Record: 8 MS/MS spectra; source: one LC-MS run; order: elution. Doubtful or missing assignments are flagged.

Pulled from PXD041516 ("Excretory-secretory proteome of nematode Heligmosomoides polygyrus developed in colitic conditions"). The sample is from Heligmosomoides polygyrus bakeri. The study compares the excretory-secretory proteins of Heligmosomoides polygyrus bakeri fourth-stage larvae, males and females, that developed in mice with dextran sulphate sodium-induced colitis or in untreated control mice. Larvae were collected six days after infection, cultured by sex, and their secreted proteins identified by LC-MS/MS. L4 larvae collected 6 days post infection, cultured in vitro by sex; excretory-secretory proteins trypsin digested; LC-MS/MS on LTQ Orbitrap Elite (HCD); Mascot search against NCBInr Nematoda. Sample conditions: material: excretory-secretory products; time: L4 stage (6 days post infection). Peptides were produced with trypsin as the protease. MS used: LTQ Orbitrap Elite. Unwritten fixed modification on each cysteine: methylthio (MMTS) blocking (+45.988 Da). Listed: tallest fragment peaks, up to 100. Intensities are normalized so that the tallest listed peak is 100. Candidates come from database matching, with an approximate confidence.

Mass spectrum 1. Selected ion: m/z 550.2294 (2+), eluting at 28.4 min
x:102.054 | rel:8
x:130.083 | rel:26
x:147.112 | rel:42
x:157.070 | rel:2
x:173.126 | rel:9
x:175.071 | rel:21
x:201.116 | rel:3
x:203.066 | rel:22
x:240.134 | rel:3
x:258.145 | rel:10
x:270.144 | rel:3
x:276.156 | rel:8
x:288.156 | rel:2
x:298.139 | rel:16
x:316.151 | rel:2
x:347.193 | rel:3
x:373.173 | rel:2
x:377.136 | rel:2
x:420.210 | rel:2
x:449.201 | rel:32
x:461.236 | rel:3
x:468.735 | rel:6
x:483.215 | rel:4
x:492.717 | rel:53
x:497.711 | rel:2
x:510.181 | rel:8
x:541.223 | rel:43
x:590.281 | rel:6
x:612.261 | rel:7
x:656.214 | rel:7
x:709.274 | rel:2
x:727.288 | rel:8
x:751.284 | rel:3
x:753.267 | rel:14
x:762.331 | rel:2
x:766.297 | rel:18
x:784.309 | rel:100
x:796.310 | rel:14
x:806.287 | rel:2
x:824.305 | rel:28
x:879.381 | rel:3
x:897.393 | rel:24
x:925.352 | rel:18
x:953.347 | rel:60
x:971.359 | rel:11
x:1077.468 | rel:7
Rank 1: DSIGDENAEK, carrying a sodium ion in place of a proton (+21.982 Da) at an undetermined site (90%)
Protein match: F-BAR domain-containing protein (HPBE_LOCUS9834, A0A3P7ZEG5)
Peak annotations:
102.054: immonium E
147.112: y1
175.071: a2
203.066: b2
258.145: y2-18
276.156: y2
288.156: a3
298.139: b3-18
316.151: b3
347.193: y3
373.173: b4
449.201: y8^2
461.236: y4
492.717: y9^2
510.181: b5
541.223: precursor-18^2
590.281: y5
709.274: y6-18
727.288: y6
753.267: b7
766.297: y7-18
784.309: y7
796.310: a8
806.287: b8-18
824.305: b8
879.381: y8-18
897.393: y8
925.352: a9
953.347: b9

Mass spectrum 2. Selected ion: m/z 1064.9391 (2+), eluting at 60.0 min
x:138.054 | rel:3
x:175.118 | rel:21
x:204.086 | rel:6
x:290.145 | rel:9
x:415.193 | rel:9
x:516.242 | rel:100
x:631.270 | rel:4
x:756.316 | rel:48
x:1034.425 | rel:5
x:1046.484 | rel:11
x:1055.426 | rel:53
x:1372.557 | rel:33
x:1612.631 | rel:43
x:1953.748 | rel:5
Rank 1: REEPEDHAWSMEDPEDR at M+1 (90%)
Elemental formula: C87H126N26O35S
Peak annotations:
175.118: y1
290.145: y2
415.193: b3
516.242: y4
631.270: y5
756.316: b6
1055.426: precursor-18^2
1372.557: y11
1612.631: b13
1953.748: b16

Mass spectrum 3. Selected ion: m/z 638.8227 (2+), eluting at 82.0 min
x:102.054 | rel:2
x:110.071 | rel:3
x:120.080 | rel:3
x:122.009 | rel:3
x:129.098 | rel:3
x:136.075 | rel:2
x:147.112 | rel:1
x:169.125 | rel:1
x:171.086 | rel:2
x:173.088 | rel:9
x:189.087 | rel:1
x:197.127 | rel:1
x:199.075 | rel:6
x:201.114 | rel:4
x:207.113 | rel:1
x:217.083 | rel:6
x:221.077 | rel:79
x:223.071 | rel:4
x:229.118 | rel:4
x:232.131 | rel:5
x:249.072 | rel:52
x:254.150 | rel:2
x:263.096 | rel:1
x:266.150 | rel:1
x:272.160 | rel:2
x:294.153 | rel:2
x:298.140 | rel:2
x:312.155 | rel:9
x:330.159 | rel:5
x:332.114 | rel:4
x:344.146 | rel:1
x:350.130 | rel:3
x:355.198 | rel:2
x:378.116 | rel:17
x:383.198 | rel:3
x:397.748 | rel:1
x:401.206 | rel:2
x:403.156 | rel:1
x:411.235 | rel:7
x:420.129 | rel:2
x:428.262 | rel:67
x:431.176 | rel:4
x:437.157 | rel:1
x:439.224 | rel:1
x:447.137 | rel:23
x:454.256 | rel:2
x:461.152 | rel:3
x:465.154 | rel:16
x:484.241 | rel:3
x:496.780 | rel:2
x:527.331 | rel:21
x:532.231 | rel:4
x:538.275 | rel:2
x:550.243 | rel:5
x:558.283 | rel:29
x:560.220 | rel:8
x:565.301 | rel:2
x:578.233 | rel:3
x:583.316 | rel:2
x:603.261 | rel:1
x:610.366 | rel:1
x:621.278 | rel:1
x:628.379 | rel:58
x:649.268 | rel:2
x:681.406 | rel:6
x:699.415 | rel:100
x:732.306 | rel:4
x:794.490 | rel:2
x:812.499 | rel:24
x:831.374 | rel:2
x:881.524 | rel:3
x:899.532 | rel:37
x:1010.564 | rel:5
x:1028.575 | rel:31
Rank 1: CVESLATVPVGR (99%)
Elemental formula: C53H93N15O17S2
Protein match: GLOBIN domain-containing protein (HPBE_LOCUS208, A0A183F277)
Peptide ends: one end was not made by the enzyme
Peak annotations:
102.054: immonium E
122.009: a1
189.087: int. ES-28
197.127: int. VP
217.083: int. ES
221.077: a2
229.118: int. VE
249.072: b2
254.150: int. PVG
272.160: int. SLA
378.116: b3
397.748: y8-18^2
401.206: int. ESLA
411.235: y4-17
428.262: y4
447.137: b4-18
527.331: y5
560.220: b5-18
578.233: b5
610.366: y6-18
621.278: a6
628.379: y6
649.268: b6
681.406: y7-18
699.415: y7
732.306: b7-18
794.490: y8-18
812.499: y8
831.374: b8-18
881.524: y9-18
899.532: y9
1010.564: y10-18
1028.575: y10

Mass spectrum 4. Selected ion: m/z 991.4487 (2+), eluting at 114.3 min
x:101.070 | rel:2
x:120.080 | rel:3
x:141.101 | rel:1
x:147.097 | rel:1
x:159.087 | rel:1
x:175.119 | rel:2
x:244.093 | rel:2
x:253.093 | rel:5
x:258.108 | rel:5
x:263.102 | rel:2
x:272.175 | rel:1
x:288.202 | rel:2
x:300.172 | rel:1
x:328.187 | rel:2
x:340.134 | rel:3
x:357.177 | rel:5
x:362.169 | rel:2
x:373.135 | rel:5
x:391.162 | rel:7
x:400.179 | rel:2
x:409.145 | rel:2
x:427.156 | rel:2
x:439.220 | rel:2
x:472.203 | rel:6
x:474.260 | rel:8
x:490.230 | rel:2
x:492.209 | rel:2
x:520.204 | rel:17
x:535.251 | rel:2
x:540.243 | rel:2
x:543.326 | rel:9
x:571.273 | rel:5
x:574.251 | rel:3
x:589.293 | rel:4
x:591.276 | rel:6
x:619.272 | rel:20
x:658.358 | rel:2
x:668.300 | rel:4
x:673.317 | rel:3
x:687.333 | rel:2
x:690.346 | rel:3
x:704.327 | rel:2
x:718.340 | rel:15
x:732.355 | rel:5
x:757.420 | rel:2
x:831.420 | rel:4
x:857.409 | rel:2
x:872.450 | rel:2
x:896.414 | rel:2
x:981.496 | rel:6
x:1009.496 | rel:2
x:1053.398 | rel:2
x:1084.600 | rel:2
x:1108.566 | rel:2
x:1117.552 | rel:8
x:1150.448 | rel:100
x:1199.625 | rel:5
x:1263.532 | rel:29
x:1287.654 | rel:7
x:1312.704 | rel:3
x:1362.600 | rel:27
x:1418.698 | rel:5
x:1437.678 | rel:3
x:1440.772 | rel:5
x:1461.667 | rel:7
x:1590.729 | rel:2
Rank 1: FDQEVVIPCAEDDGEIR at M+1 (90%)
Elemental formula: C83H129N21O31S2
Protein match: Glucosamine 6-phosphate N-acetyltransferase (HPBE_LOCUS7682, A0A183FKK1)
Peak annotations:
101.070: immonium Q
120.080: immonium F
175.119: y1
244.093: int. DQ
258.108: int. QE
263.102: b2
288.202: y2
328.187: int. EVV
357.177: int. QEV
373.135: int. DQE
391.162: b3
472.203: int. DQEV
492.209: a4
520.204: b4
589.293: y5
591.276: a5
619.272: b5
690.346: a6
704.327: y6
718.340: b6
831.420: b7
1053.398: y9
1150.448: y10
1263.532: y11
1362.600: y12
1461.667: y13

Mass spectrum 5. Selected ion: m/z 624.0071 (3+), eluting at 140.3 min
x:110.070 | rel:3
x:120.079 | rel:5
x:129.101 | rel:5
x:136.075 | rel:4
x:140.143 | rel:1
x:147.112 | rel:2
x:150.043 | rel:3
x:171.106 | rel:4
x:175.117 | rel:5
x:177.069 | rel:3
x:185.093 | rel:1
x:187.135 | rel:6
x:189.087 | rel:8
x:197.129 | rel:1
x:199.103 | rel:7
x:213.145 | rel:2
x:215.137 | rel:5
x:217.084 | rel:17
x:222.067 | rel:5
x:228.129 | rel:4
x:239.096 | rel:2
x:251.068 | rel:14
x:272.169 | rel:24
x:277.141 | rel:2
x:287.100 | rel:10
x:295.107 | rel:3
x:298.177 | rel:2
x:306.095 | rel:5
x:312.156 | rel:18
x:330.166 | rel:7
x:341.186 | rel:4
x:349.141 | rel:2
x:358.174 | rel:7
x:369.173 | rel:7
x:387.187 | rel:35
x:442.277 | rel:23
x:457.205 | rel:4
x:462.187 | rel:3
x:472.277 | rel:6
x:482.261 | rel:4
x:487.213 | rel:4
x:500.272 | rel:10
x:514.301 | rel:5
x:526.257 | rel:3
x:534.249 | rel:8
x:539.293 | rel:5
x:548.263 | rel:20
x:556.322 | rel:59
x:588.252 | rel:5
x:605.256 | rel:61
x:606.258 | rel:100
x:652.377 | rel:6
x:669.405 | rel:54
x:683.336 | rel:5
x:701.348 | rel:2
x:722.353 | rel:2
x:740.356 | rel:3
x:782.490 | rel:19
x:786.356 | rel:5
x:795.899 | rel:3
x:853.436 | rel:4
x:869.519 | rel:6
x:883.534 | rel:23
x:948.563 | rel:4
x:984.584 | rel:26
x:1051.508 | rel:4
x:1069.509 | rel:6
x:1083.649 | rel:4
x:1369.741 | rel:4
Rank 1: DTIGIGGGDVTTLLNGLPR at M+1 (99%)
Elemental formula: C80H137N23O28
Protein match: Novel secreted protein 4 (nsp-4, G3C8V6)
Peak annotations:
175.117: y1
189.087: a2
197.129: int. TI-18
215.137: int. TI
217.084: b2
272.169: y2
287.100: int. GGGD
312.156: b3-18
330.166: b3
369.173: b4-18
387.187: b4
442.277: y4
472.277: a5
482.261: b5-18
500.272: b5
539.293: y5-17
556.322: y5
652.377: y6-17
669.405: y6
782.490: y7
786.356: b9
883.534: y8
984.584: y9
1069.509: b12-18
1083.649: y10
1369.741: y14

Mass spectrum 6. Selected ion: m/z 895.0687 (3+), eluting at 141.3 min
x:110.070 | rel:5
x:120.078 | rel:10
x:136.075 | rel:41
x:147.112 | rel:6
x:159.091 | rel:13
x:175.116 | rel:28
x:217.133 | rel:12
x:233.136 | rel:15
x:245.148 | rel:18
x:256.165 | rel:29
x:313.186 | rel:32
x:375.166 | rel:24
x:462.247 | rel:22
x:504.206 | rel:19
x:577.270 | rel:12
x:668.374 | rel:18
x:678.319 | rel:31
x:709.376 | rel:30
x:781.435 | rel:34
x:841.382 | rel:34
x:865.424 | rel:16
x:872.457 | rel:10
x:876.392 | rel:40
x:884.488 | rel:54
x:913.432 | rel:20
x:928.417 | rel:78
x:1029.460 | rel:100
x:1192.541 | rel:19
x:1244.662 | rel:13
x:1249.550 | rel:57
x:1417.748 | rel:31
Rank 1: VVNLNQLCPYNEGYTSYTDWTR at M+1 (90%); VVNLNQLCPYN(deam)EGYTSYTDWTR (10%)
A deamidated peptide is hard to tell from a heavier isotope of the unmodified one.
Elemental formula: C118H172N30O38S2
Protein match: SCP domain-containing protein (HPBE_LOCUS2941, A0A183F9U8)
Peak annotations under the best match:
136.075: immonium Y
159.091: immonium W
175.116: y1
313.186: b3
375.166: int. PYN
462.247: y3
504.206: int. PYNE
577.270: y4
668.374: b6
678.319: y5
841.382: y6
913.432: b8-17
928.417: y7
1029.460: y8
1192.541: y9
1249.550: y10

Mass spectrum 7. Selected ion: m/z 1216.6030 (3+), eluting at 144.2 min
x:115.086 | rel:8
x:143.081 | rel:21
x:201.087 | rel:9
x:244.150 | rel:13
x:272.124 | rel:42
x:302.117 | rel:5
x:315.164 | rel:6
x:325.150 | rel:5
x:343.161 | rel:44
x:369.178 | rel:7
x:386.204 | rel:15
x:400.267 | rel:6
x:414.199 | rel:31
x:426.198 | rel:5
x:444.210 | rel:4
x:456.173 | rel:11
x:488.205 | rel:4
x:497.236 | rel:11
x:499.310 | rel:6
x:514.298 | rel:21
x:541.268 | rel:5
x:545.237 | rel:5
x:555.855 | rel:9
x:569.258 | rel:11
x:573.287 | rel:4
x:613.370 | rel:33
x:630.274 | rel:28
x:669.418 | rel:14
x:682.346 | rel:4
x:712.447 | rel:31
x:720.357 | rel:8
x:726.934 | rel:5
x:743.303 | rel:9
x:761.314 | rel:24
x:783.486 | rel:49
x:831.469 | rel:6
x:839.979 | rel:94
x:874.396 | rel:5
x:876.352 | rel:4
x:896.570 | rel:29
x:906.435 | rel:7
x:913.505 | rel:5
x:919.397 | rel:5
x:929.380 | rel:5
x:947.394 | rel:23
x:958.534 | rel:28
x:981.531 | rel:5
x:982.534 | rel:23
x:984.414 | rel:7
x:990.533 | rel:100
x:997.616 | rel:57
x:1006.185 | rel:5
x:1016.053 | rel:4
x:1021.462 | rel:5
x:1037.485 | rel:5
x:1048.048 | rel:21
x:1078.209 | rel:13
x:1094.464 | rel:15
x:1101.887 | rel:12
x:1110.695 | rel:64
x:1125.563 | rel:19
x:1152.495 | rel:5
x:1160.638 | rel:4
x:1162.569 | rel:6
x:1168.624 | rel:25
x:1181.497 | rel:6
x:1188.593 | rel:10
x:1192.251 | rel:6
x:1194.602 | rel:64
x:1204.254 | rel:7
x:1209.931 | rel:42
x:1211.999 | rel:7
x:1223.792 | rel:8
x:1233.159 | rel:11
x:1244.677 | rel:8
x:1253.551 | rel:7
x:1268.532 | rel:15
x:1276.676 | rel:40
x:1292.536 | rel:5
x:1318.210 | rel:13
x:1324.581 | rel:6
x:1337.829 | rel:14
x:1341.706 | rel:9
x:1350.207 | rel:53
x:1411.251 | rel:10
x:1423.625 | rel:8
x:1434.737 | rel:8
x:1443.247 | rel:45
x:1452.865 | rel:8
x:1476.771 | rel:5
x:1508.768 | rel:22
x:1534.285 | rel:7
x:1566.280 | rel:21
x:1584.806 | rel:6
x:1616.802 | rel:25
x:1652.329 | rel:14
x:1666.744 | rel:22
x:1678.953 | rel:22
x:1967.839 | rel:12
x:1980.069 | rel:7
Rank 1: AAEAATDMWFSELKDP(ox)GMPEDNILTLAVVNRPK at M+2 (75%); AAEAATDMWFSELKDPGM(ox)PEDNILTLAVVNRPK at M+2 (25%)
The peaks do not settle the modification site.
Protein match: Venom allergen/ancylostoma secreted protein-like 3 isoform 1 (G4XWX0)
Peak annotations under the best match:
115.086: a2
143.081: b2
201.087: int. AE
272.124: b3
302.117: int. P(ox)GM
315.164: a4
325.150: b4-18
343.161: b4
386.204: a5
400.267: y3
414.199: b5
456.173: int. PEDN
497.236: b6-18
499.310: y9^2
555.855: y10^2
569.258: int. PEDNI
630.274: b7
669.418: y12^2
682.346: int. PEDNIL
712.447: y6
726.934: y13^2
743.303: b8-18
761.314: b8
783.486: y7
831.469: y15-17^2
839.979: y15^2
896.570: y8
919.397: a9
929.380: b9-18
947.394: b9
981.531: y18-18^2
990.533: y18^2
997.616: y9
1048.048: y19^2
1094.464: b10
1110.695: y10
1125.563: y30^3
1181.497: b11
1192.251: y32^3
1209.931: precursor-18^3
1223.792: y11
1233.159: y22^2
1276.676: y23^2
1292.536: b12-18
1337.829: y12
1341.706: y24-17^2
1350.207: y24^2
1423.625: b13
1434.737: y25-17^2
1443.247: y25^2
1452.865: y13
1508.768: y26^2
1566.280: y27^2
1616.802: y28^2
1652.329: y29^2
1666.744: b15
1678.953: y15
1967.839: b18
1980.069: y18

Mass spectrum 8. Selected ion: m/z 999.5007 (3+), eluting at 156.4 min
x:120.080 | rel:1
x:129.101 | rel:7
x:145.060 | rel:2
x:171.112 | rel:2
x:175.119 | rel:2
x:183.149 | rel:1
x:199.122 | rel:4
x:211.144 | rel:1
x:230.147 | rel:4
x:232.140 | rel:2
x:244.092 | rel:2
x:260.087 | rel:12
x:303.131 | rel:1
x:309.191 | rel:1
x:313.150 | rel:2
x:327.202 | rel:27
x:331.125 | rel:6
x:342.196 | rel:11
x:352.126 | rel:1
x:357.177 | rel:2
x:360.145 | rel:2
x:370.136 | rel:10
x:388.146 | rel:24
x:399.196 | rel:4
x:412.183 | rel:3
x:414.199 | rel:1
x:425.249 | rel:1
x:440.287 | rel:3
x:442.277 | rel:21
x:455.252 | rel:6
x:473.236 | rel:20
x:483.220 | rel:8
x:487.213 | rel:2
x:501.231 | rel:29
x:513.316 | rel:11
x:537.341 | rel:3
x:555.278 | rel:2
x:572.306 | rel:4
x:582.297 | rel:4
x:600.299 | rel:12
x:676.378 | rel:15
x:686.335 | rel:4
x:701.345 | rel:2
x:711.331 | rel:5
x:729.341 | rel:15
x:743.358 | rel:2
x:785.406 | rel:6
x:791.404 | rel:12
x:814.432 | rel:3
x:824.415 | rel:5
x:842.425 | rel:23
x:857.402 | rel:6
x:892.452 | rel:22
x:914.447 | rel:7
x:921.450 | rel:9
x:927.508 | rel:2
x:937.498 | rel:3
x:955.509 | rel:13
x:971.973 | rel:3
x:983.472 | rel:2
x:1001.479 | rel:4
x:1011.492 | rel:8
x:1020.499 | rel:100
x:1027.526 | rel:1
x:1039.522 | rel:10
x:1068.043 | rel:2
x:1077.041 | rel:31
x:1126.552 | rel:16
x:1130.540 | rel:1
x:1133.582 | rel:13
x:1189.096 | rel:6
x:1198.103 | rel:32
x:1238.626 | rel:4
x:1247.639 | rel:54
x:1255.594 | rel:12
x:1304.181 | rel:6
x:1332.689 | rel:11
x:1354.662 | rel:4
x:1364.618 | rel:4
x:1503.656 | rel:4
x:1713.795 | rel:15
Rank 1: SGDAGIVELIPTKPLCVESFTDYAPLGR at M+2 (99%)
Elemental formula: C133H212N32O42S2
Peak annotations:
120.080: immonium F
145.060: b2
171.112: int. GI
175.119: y1
183.149: int. IP-28
211.144: int. IP
232.140: y2
244.092: int. GDA
260.087: b3
303.131: a4
309.191: int. PTK-18
327.202: int. PTK
331.125: b4
357.177: int. DAGI
370.136: b5-18
388.146: b5
425.249: y4-17
440.287: int. IPTK
442.277: y4
473.236: a6
483.220: b6-18
501.231: b6
513.316: y5
537.341: int. PTKPL
572.306: a7
600.299: b7
676.378: y6
686.335: int. PTKPLC
701.345: a8
711.331: b8-18
729.341: b8
791.404: y7
814.432: a9
824.415: b9-18
842.425: b9
857.402: y15^2
892.452: y8
921.450: y16^2
927.508: a10
937.498: b10-18
955.509: b10
971.973: y17^2
1011.492: y18-18^2
1020.499: y18^2
1039.522: y9
1068.043: y19-18^2
1077.041: y19^2
1126.552: y10
1133.582: y20^2
1189.096: y21-18^2
1198.103: y21^2
1238.626: y22-18^2
1247.639: y22^2
1255.594: y11
1304.181: y23^2
1332.689: y24^2
1354.662: y12
1503.656: y13
1713.795: y15